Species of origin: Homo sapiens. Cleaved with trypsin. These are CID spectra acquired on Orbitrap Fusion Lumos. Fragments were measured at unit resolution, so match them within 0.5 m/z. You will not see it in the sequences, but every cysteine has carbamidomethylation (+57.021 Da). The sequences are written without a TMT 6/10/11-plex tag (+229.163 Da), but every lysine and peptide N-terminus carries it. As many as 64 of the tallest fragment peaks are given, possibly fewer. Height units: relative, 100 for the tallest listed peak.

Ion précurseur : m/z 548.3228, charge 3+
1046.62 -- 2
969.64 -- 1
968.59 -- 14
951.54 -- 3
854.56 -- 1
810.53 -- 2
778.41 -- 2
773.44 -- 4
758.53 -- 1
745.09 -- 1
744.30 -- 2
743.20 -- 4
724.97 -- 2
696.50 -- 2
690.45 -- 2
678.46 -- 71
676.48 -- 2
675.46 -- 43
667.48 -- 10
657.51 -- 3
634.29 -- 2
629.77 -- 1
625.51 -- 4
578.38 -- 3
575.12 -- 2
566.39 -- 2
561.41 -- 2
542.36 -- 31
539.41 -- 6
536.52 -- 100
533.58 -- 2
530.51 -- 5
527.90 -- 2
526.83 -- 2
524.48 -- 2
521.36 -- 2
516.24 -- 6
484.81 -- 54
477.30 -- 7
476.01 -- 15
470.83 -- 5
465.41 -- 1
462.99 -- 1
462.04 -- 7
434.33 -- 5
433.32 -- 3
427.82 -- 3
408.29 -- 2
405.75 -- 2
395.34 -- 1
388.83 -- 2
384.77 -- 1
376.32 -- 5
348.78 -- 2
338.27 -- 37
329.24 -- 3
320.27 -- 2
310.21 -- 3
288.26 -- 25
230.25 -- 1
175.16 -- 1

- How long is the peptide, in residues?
  Number of residues: 12.

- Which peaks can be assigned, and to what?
  329.24 (b1+); 338.27 (y4++); 376.32 (y1+); 388.83 (y5++); 434.33 (b7++); 476.01 (b8-H2O++); 477.30 (y2+); 484.81 (b8++); 542.36 (parent-H2O+++); 578.38 (y3+); 657.51 (y4-H2O+); 675.46 (y4+); 676.48 (y4+ isotope); 678.46 (b5-H2O+); 810.53 (b6+); 951.54 (b8-NH3+); 968.59 (b8+); 969.64 (b8+ isotope)

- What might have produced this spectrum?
  VPAQANGTPTTK
Certainty: very strong, 99%

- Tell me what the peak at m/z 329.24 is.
  The signal at m/z 329.24 corresponds to b1+, namely the first residue (V), charge 1+.

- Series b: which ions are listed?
  b1, b6, b7 and b8.

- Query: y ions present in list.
  y1, y2, y3, y4 and y5.